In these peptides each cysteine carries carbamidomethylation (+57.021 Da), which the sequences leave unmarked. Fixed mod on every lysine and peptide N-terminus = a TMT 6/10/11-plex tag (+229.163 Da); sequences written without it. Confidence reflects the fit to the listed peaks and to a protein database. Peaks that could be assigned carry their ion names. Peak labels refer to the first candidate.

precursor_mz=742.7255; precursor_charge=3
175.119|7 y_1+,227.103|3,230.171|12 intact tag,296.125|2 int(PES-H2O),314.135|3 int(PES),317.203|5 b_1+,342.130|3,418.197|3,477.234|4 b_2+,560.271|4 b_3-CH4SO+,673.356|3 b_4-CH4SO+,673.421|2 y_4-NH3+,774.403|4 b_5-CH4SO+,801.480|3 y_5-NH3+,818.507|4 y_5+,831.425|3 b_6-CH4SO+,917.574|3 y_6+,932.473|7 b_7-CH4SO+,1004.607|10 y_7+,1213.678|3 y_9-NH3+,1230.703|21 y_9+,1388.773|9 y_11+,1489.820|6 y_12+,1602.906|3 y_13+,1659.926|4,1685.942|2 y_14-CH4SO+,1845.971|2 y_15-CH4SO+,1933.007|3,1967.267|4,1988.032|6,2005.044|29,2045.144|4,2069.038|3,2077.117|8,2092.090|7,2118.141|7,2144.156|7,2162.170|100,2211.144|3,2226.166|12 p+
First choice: SCM(ox)LTGTPESVQSAKR, probability 99%
Modified residues: oxidation on M3 | Monoisotopic mass: 2225.1550 Da | Mass error: -0.1 ppm | Bond coverage: 10 of 15 | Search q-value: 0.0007 | Protein match: Far upstream element-binding protein 1 (FUBP1, Q96AE4) | Location: 147-162 | Taxon: Homo sapiens

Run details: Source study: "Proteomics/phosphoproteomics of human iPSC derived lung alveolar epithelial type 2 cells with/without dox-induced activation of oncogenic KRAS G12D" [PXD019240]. The biological material was derived from Homo sapiens. The sample: strain: iPSC line with NKX2-1 GFP and SFTPC tdTomato reporters; material: iPSC-derived alveolar epithelial type 2 cells; genotype: doxycycline-inducible KRAS G12D in AAVS1; extract: whole proteome; tmt mix: doxycycline vs vehicle. Enzymatic digestion was performed using trypsin. The mass spectrometer used for acquisition was Q Exactive HF-X. Where isotope peaks gave a fragment's charge, it was converted to its singly charged m/z.